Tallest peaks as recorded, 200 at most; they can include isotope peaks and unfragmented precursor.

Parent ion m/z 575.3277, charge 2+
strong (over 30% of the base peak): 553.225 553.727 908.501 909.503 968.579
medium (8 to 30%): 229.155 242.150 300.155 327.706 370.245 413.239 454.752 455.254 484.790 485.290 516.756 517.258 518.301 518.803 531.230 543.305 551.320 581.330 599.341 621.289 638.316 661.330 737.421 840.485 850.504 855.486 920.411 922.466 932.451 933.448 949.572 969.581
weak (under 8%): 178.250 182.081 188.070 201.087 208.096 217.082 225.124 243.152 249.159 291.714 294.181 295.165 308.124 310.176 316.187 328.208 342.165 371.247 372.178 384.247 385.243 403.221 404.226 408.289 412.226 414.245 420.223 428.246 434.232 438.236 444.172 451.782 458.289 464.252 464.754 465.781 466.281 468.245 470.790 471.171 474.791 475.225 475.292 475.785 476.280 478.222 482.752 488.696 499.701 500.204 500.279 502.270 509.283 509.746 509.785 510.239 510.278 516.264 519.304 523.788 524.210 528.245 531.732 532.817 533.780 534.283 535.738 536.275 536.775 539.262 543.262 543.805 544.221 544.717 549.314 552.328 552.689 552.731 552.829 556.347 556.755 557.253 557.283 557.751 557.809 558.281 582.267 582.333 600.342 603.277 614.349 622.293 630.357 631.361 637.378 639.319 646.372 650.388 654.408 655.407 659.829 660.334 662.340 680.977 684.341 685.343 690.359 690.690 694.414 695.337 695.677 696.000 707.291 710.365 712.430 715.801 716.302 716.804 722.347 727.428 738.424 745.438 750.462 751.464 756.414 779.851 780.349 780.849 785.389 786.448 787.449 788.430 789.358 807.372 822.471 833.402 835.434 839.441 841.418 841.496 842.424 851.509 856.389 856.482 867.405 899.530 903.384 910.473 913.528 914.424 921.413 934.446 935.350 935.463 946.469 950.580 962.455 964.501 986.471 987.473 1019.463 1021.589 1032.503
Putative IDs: {"AEVISVLQKY": "near certain"}
Intensity explained: 22%; Backbone bonds with an ion: 8 of 9; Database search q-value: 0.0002; Organism: Homo sapiens
Peak assignments:
y1+ 182.08
b2+ 201.09
b3+ 300.16
y2+ 310.18
int. LQK 370.25
int. LQK 13C 371.25
a4+ 385.24
b4+ 413.24
b4+ 13C 414.25
y3-H2O+ 420.22
y3+ 438.24
y8++ 475.29
b9-H2O++ 475.79
b9-NH3++ 476.28
b9++ 484.79
b9++ 13C 485.29
y4+ 551.32
b6-H2O+ 581.33
b6-H2O+ 13C 582.33
b6+ 599.34
b6+ 13C 600.34
y5+ 650.39
b7-H2O+ 694.41
b7+ 712.43
y6+ 737.42
y6+ 13C 738.42
b8-H2O+ 822.47
b8+ 840.49
b8+ 13C 841.50
y7+ 850.50
y7+ 13C 851.51
y8+ 949.57
y8+ 13C 950.58
b9+ 968.58
b9+ 13C 969.58

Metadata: Sample source (organism): Homo sapiens. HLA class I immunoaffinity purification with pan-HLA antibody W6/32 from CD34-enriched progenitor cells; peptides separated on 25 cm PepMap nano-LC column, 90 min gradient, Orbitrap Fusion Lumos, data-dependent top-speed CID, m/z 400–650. Sample conditions: material: CD34-enriched hematopoietic progenitor cells from mobilized blood; clinical group: benign (no hematological malignancy); extract: HLA class I peptides (W6/32 immunoaffinity); method: nano-LC-MS/MS, Orbitrap Fusion Lumos, CID, positive. Keep in mind that nobody digested this sample with a protease before measuring it. The spectra were recorded with CID fragmentation.